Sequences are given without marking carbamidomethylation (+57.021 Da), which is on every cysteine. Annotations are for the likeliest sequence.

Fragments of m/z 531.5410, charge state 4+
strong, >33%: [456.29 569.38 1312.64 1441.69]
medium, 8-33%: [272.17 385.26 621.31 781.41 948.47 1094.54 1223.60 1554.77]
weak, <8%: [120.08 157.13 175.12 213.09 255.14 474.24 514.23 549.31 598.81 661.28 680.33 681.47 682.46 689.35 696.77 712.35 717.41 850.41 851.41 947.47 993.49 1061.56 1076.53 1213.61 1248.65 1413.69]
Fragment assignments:
y1 +R: 175.12
y2 +P: 272.17
y3 +I: 385.26
y4 +A: 456.29
y5 +L: 569.38
y6 +I: 682.46
b6: 781.41
b8 +PD: 993.49
b9 +T: 1094.54
b10^2 +F: 621.31
b11 +A: 1312.64
b12 +E: 1441.69
b13 +I: 1554.77
y2-17: 255.14
b2-17^2: 120.08
b6-64: 717.41
b9-18: 1076.53
b10-18: 1223.60
b11-64: 1248.65
a12: 1413.69
int. PD: 213.09
int. PDTFAE: 661.28
Putative IDs:
- RVLM[Oxidation]QHPDTFAEILAIPR (very high)
Monoisotopic mass: 2122.1357 Da
Error: -0.4 ppm
Explained intensity: 87%
Protein: Speckle targeted PIP5K1A-regulated poly(A) polymerase-like (LOC113496117, A0A7E5VRX5)
Protein positions: 273-290
Species: Trichoplusia ni
Neutral mass: 2122.135 Da
Order not shown by the fragments: R1-H6, P7-D8

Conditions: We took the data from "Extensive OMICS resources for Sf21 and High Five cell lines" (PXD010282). The study's record names Spodoptera frugiperda and Trichoplusia ni. Conditions of this sample: strain: High Five; material: cells; extract: tryptic peptides, high pH reversed-phase prefractionated; method: MaxQuant Andromeda peak list, HCD FTMS. Digestion was done with trypsin. Note that fragments of known charge are reported as if singly charged.